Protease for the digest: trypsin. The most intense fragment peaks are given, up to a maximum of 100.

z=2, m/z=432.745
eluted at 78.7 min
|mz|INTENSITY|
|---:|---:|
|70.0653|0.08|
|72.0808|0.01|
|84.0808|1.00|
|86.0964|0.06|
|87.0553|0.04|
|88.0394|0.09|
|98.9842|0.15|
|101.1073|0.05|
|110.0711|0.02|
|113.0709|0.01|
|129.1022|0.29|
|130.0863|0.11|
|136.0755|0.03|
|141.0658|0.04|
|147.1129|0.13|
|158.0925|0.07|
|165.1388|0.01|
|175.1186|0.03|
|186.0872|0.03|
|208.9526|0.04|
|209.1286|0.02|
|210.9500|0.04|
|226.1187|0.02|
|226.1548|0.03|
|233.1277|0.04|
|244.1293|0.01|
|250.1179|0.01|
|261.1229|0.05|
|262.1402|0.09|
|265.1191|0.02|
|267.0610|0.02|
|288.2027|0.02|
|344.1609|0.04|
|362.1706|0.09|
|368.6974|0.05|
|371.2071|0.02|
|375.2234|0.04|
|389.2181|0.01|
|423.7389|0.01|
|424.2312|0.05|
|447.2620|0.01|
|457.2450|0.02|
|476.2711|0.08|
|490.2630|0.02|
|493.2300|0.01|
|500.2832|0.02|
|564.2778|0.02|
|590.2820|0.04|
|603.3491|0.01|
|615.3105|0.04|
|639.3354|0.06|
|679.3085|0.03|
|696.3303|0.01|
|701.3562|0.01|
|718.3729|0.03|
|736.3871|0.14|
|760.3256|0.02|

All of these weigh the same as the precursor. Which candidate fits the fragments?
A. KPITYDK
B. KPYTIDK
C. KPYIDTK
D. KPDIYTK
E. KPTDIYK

B, that is, KPYTIDK. A count of matched b and y ions gives 8 for A, 12 for B, 8 for C, 6 for D and 6 for E.

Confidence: 0.99
Identified fragments: imm(P) at 70.0653, imm(K-NH3) at 84.0808, imm(L/I) at 86.0964, imm(D) at 88.0394, a1 at 101.1073, y1-H2O at 129.1022, y1-NH3 at 130.0863, imm(Y) at 136.0755, y1 at 147.1129, b2-NH3 at 209.1286, b2 at 226.1548, y2-H2O at 244.1293, y2 at 262.1402, internal PYT-H2O at 344.1609, internal PYT at 362.1706, y6++ at 368.6974, b3-H2O at 371.2071, y3 at 375.2234, b3 at 389.2181, p-H2O++ at 423.7389, p-NH3++ at 424.2312, y4 at 476.2711, b4 at 490.2630, internal YTID at 493.2300, internal PYTID at 590.2820, b5 at 603.3491, y5 at 639.3354, b6-NH3 at 701.3562, b6 at 718.3729, y6 at 736.3871